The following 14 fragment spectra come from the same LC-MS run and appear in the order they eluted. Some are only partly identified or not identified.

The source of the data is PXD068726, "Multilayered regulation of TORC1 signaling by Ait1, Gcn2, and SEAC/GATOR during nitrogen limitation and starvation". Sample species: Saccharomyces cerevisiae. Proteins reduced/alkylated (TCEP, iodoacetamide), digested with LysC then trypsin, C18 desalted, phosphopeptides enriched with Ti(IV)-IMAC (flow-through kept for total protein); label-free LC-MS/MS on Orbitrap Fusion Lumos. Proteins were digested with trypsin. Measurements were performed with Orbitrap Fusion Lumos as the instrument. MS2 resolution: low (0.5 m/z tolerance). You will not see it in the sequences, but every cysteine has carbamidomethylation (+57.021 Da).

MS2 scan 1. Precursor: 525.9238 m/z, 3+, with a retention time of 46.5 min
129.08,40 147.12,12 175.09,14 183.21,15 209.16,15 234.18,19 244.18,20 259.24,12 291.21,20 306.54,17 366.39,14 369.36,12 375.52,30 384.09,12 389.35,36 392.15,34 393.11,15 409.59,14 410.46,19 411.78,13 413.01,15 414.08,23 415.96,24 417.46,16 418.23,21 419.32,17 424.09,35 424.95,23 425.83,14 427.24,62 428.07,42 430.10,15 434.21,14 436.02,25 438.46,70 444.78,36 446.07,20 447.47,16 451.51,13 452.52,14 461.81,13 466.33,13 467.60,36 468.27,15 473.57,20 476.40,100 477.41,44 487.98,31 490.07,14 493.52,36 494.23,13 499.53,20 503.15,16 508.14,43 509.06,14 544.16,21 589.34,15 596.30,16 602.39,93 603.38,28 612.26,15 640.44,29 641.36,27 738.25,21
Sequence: RNS[Phospho]YHHVPLTGSK
ID confidence: 0.80
Alternatives: RNSY[Phospho]HHVPLTGSK (confidence 0.15)
Ion assignments for the first candidate: 147.12: y1 | 234.18: y2 | 291.21: y3 | 392.15: y4 | 602.39: y6 | 738.25: b5 | 438.46: b6++ | 487.98: b7++ | 503.15: b4-H3PO4 | 389.35: b6-H3PO4++ | 444.78: b12-H3PO4+++ | 129.08: a1 or y1-H2O | 493.52: precursor-H3PO4+++ | 603.38: y6 13C

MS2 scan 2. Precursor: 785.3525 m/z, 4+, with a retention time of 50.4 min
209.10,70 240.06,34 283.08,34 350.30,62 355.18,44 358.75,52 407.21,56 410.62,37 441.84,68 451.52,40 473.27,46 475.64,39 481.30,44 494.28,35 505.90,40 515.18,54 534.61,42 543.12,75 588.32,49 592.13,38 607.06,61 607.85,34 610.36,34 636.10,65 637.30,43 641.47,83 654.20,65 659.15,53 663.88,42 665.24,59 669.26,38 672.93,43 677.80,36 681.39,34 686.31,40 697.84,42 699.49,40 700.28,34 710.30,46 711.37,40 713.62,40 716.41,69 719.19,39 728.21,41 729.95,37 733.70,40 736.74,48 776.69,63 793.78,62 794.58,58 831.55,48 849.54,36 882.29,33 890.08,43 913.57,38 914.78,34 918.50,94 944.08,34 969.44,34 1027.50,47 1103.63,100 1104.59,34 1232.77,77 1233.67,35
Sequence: HAS[Phospho]VSHNSQGPQNQPEQEGQSDQDIGKR
ID confidence: 0.70
Alternatives: HASVS[Phospho]HNSQGPQNQPEQEGQSDQDIGKR (confidence 0.20)
Ion assignments for the first candidate: 473.27: y4 | 588.32: y5 | 716.41: y6 | 831.55: y7 | 918.50: y8 | 1103.63: y10 | 1232.77: y11 | 793.78: y14++ | 1027.50: y18++ | 209.10: b2 | 350.30: b6++ | 407.21: b7++ | 890.08: b16++ | 1104.59: y10 13C | 1233.67: y11 13C

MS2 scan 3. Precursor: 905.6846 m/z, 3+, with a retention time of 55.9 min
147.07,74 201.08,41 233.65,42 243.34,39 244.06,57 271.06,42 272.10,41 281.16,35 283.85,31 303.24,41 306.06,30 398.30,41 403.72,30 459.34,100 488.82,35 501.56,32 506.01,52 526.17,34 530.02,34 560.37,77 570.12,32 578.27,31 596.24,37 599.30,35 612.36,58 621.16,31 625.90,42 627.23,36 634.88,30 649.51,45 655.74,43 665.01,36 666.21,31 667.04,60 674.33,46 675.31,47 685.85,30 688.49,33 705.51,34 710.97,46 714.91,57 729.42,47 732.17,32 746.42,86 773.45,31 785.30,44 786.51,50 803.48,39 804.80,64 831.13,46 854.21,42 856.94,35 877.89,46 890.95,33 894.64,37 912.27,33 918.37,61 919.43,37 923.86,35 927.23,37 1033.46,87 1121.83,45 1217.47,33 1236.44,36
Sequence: MSACNSNENNENDDSDDENTGVQR
ID confidence: 0.90
Ion assignments: 303.24: y2 | 459.34: y4 | 560.37: y5 | 674.33: y6 | 803.48: y7 | 918.37: y8 | 1033.46: y9 | 854.21: y15++ | 919.43: y8 13C

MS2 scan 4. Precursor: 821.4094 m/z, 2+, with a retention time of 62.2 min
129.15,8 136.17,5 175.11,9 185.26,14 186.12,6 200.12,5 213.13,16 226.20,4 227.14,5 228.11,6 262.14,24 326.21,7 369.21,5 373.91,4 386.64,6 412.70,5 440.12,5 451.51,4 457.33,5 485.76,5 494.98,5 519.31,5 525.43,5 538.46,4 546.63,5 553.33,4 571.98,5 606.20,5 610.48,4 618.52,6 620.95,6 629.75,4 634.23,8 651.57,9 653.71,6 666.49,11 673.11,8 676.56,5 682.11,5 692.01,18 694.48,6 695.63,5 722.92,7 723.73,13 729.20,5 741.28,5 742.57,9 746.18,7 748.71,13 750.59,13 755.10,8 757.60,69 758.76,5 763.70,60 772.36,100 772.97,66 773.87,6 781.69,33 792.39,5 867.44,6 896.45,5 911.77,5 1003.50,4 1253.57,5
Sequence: VLLNTTSS[Phospho]ARQESR
ID confidence: 0.45
Alternatives: VLLNTTS[Phospho]SARQESR (confidence 0.25); VLLNT[Phospho]TSSARQESR (confidence 0.15); VLLNTT[Phospho]SSARQESR (confidence 0.15)
Ion assignments for the first candidate: 175.11: y1 | 262.14: y2 | 519.31: y4 | 457.33: y7++ | 213.13: b2 | 326.21: b3 | 440.12: b4 | 896.45: b8 | 1003.50: y9-H3PO4 | 666.49: y12-H3PO4++ | 722.92: y13-H3PO4++ | 185.26: a2 | 772.36: precursor-H3PO4++

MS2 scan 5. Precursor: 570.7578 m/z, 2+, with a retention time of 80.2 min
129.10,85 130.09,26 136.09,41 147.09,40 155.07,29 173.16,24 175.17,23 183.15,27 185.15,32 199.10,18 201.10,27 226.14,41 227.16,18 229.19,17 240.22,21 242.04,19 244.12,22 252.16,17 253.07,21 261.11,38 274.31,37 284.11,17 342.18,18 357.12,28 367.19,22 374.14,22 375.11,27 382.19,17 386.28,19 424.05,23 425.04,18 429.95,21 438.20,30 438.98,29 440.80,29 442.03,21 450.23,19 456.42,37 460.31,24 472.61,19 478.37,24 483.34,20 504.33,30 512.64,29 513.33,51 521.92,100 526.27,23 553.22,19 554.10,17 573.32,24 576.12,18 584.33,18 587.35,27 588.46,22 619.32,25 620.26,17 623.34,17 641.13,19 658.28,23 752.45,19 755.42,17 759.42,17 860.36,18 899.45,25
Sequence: S[Phospho]LTTAYYNK
ID confidence: 0.85
Alternatives: SLT[Phospho]TAYYNK (confidence 0.10)
Ion assignments for the first candidate: 147.09: y1 | 261.11: y2 | 424.05: y3 | 587.35: y4 | 658.28: y5 | 759.42: y6 | 860.36: y7 | 382.19: b3 | 483.34: b4 | 129.10: y1-H2O | 244.12: y2-NH3 | 183.15: b2-H3PO4 | 284.11: b3-H3PO4 | 456.42: b5-H3PO4 | 619.32: b6-H3PO4 | 253.07: a2 | 521.92: precursor-H3PO4++ | 136.09: imm. Y

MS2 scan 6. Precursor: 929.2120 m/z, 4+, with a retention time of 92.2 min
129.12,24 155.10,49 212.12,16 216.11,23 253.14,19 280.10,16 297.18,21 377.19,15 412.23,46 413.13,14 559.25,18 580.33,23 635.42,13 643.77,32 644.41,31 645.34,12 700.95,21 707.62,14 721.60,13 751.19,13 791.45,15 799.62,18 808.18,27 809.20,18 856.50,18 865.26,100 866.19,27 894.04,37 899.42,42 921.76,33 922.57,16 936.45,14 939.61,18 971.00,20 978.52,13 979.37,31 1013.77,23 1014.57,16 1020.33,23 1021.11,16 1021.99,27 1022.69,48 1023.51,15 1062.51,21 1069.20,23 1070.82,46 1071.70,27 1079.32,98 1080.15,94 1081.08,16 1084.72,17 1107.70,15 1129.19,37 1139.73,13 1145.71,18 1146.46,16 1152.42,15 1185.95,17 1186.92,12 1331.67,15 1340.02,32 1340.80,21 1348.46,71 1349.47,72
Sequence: S[Phospho]INDFFSKPNNNVNSNINNTLPNRKPNPPPNR
ID confidence: 0.85
Alternatives: SINDFFS[Phospho]KPNNNVNSNINNTLPNRKPNPPPNR (confidence 0.10)
Ion assignments for the first candidate: 580.33: y5 | 791.45: y7 | 643.77: y11++ | 751.19: y13++ | 808.18: y14++ | 865.26: y15++ | 921.76: y16++ | 978.52: y17++ | 1021.99: y18++ | 1079.32: y19++ | 1185.95: y21++ | 1348.46: y24++ | 899.42: y24+++ | 971.00: y26+++ | 1069.20: y28+++ | 1107.70: b19++ | 297.18: b3-H3PO4 | 377.19: b3-H2O | 412.23: b4-H3PO4 | 1349.47: b24-H3PO4++ | 253.14: a2 | 413.13: b4-H3PO4 13C

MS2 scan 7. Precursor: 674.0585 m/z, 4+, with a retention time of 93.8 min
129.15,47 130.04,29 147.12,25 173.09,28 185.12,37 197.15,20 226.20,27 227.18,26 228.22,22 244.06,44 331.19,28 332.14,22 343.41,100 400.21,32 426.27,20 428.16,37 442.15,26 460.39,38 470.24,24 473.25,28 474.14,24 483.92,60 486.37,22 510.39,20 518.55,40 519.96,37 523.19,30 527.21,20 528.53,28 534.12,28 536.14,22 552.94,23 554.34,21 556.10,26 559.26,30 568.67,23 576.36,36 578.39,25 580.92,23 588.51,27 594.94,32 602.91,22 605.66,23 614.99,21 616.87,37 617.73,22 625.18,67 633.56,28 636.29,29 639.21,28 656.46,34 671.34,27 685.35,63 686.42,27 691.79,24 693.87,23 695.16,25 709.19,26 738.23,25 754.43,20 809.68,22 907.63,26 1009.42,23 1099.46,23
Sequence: GDNNSSHS[Phospho]PIS[Phospho]PLKIETAPQESPK
ID confidence: 0.25
Alternatives: GDNNSSHSPIS[Phospho]PLKIET[Phospho]APQESPK (confidence 0.20); GDNNS[Phospho]SHS[Phospho]PISPLKIETAPQESPK (confidence 0.10); GDNNS[Phospho]SHSPIS[Phospho]PLKIETAPQESPK (confidence 0.10)
Ion assignments for the first candidate: 147.12: y1 | 244.06: y2 | 331.19: y3 | 460.39: y4 | 685.35: y6 | 343.41: y6++ | 1099.46: y10 | 671.34: y12++ | 173.09: b2 | 129.15: y1-H2O | 226.20: y2-H2O | 470.24: b5-H2O | 686.42: y6 13C

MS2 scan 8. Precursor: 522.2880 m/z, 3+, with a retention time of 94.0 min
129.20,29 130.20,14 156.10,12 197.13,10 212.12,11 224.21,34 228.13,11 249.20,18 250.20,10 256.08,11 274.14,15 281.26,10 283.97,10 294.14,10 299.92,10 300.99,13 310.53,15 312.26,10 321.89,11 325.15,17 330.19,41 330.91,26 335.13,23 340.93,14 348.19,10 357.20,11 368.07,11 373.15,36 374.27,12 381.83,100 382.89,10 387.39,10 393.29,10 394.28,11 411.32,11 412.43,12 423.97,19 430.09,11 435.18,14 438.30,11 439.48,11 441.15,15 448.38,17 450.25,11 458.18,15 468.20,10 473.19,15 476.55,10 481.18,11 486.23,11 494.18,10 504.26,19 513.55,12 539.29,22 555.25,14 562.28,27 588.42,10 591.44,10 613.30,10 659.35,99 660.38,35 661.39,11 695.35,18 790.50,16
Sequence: KPVLTS[Phospho]SLPNLSTK
ID confidence: 0.60
Alternatives: KPVLTSS[Phospho]LPNLSTK (confidence 0.30); KPVLT[Phospho]SSLPNLSTK (confidence 0.05)
Ion assignments for the first candidate: 335.13: y3 | 448.38: y4 | 562.28: y5 | 659.35: y6 | 330.19: y6++ | 325.15: b3 | 438.30: b4 | 539.29: b5 | 695.35: b7-H3PO4 | 348.19: b7-H3PO4++ | 660.38: y6 13C

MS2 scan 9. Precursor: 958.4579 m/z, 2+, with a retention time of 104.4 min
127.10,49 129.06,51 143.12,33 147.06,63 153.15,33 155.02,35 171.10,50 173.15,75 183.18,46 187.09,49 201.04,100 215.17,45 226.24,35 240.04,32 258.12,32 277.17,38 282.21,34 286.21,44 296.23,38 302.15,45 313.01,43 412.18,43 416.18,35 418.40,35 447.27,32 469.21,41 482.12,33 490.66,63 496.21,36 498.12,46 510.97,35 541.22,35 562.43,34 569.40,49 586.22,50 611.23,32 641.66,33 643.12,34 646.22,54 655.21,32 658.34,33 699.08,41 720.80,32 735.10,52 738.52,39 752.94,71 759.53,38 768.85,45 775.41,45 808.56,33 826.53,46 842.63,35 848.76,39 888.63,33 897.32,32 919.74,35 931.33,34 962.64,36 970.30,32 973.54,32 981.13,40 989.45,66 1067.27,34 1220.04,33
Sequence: LSLTDS[Phospho]TETIENNATVK
ID confidence: 0.40
Alternatives: LSLT[Phospho]DSTETIENNATVK (confidence 0.25); LSLTDST[Phospho]ETIENNATVK (confidence 0.15); LS[Phospho]LTDSTETIENNATVK (confidence 0.10)
Ion assignments for the first candidate: 147.06: y1 | 646.22: y6 | 775.41: y7 | 989.45: y9 | 201.04: b2 | 129.06: y1-H2O | 173.15: a2 | 286.21: a3

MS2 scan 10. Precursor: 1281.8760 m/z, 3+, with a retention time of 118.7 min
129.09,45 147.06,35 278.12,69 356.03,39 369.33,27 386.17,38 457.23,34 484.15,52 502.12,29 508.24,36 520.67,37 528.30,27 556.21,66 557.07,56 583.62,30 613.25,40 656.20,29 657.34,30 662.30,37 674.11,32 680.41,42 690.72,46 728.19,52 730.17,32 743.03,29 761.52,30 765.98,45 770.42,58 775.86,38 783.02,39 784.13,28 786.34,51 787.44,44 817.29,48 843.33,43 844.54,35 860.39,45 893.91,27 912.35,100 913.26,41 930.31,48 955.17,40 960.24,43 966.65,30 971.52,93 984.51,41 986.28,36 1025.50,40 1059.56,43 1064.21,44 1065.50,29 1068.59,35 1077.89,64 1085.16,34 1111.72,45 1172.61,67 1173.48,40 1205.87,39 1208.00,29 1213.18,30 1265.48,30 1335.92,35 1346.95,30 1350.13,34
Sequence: NRDAVTEGKS[Phospho]LEGDLTPEEEEEYFIECDDDMK
ID confidence: 0.85
Alternatives: NRDAVTEGKSLEGDLT[Phospho]PEEEEEYFIECDDDMK (confidence 0.10)
Ion assignments for the first candidate: 147.06: y1 | 278.12: y2 | 508.24: y4 | 912.35: y7 | 1025.50: y8 | 386.17: b3 | 457.23: b4 | 556.21: b5 | 657.34: b6 | 786.34: b7 | 843.33: b8 | 971.52: b9 | 129.09: y1-H2O | 583.62: b16-H2O+++ | 528.30: a5 | 913.26: y7 13C

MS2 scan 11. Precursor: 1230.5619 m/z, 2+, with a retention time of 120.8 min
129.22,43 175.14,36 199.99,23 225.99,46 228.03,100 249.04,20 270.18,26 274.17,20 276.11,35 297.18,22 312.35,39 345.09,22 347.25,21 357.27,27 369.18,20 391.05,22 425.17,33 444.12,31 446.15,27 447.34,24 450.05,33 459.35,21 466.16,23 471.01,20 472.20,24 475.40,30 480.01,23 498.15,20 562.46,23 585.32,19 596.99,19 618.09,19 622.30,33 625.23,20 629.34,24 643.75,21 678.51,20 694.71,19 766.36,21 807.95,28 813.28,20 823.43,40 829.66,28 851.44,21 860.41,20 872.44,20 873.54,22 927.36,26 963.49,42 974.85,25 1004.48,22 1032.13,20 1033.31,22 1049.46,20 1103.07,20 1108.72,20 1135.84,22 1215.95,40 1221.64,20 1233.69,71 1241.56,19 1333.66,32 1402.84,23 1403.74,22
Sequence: VQFS[Phospho]TSVLSTPS[Phospho]NEGNNLIHR
ID confidence: 0.25
Alternatives: VQFS[Phospho]TSVLST[Phospho]PSNEGNNLIHR (confidence 0.15); VQFST[Phospho]SVLSTPS[Phospho]NEGNNLIHR (confidence 0.10); VQFS[Phospho]TSVLS[Phospho]TPSNEGNNLIHR (confidence 0.10)
Ion assignments for the first candidate: 175.14: y1 | 312.35: y2 | 425.17: y3 | 766.36: y6 | 823.43: y7 | 1233.69: y10 | 228.03: b2 | 1049.46: y9-NH3 | 1333.66: y12-H3PO4 | 357.27: b3-H2O | 444.12: b4-H3PO4 | 625.23: b5-H2O | 199.99: a2 | 347.25: a3 | 1221.64: precursor-H2O++

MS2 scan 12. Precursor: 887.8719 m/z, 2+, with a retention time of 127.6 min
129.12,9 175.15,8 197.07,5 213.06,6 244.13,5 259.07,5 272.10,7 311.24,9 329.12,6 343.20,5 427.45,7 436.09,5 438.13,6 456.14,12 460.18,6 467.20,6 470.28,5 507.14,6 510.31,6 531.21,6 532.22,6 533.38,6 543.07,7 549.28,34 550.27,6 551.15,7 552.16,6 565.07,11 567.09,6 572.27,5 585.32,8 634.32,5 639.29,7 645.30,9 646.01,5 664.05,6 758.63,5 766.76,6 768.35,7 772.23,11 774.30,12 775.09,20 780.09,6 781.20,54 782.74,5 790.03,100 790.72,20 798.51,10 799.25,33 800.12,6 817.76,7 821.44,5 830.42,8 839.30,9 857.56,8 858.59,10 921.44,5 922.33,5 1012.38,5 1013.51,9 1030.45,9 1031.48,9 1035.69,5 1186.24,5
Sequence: RT[Phospho]ES[Phospho]GSSFVDLFNR
ID confidence: 0.30
Alternatives: RT[Phospho]ESGS[Phospho]SFVDLFNR (confidence 0.20); RT[Phospho]ESGSS[Phospho]FVDLFNR (confidence 0.20); RTESGS[Phospho]S[Phospho]FVDLFNR (confidence 0.10)
Ion assignments for the first candidate: 175.15: y1 | 436.09: y3 | 549.28: y4 | 456.14: y7++ | 467.20: b3 | 634.32: b4 | 1012.38: b8 | 272.10: y2-NH3 | 531.21: y4-H2O | 1013.51: b9-H3PO4 | 565.07: b10-H3PO4++ | 129.12: a1 | 839.30: precursor-H3PO4++ | 550.27: y4 13C

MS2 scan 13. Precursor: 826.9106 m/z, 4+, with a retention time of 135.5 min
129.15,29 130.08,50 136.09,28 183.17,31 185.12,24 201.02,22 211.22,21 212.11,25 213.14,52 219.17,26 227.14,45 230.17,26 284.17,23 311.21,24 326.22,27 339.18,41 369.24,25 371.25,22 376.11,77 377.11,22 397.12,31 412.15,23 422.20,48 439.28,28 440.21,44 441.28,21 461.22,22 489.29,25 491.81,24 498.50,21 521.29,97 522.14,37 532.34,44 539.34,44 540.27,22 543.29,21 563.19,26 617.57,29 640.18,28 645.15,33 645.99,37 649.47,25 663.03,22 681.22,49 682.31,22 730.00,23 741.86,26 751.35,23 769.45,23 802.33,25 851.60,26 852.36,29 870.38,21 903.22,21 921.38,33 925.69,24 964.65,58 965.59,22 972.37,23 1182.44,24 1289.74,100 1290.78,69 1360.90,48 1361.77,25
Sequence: EVQTVTWTLCGT[Phospho]PDYIAPEVITTKPYNK
ID confidence: 0.60
Alternatives: EVQTVTWT[Phospho]LCGTPDYIAPEVITTKPYNK (confidence 0.15); EVQTVTWTLCGTPDY[Phospho]IAPEVITTKPYNK (confidence 0.05)
Ion assignments for the first candidate: 521.29: y4 | 649.47: y5 | 376.11: y6++ | 851.60: y7 | 964.65: y8 | 532.34: y9++ | 1289.74: y11 | 1360.90: y12 | 681.22: y12++ | 129.15: y1-H2O | 1182.44: y21-H3PO4++ | 211.22: b2-H2O | 339.18: b3-H2O | 440.21: b4-H2O | 539.34: b5-H2O | 136.09: imm. Y | 522.14: y4 13C | 965.59: y8 13C | 1290.78: y11 13C | 1361.77: y12 13C

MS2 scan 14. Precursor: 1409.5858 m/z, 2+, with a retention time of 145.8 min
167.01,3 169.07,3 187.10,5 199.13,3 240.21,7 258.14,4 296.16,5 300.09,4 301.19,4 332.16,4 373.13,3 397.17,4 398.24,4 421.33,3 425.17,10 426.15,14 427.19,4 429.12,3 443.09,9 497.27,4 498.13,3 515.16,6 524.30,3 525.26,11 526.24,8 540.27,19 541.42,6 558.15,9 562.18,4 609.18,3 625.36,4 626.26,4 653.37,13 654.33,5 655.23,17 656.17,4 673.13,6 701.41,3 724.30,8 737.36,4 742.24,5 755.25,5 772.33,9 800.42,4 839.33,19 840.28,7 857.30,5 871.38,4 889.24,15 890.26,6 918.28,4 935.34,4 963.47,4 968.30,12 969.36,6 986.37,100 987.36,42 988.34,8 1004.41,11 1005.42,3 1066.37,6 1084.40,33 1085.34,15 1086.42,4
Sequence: DVANDQEYFKPAAWVPPTEDDS[Phospho]DE
ID confidence: 0.45
Alternatives: DVANDQEYFKPAAWVPPT[Phospho]EDDSDE (confidence 0.45)
Ion assignments for the first candidate: 1084.40: y9 | 515.16: b5 | 772.33: b7 | 935.34: b8 | 332.16: y3-H3PO4 | 562.18: y5-H3PO4 | 889.24: y8-H3PO4 | 986.37: y9-H3PO4 | 1066.37: y9-H2O | 497.27: b5-H2O | 625.36: b6-H2O | 626.26: b6-NH3 | 755.25: b7-NH3 | 918.28: b8-NH3 | 187.10: a2 | 258.14: a3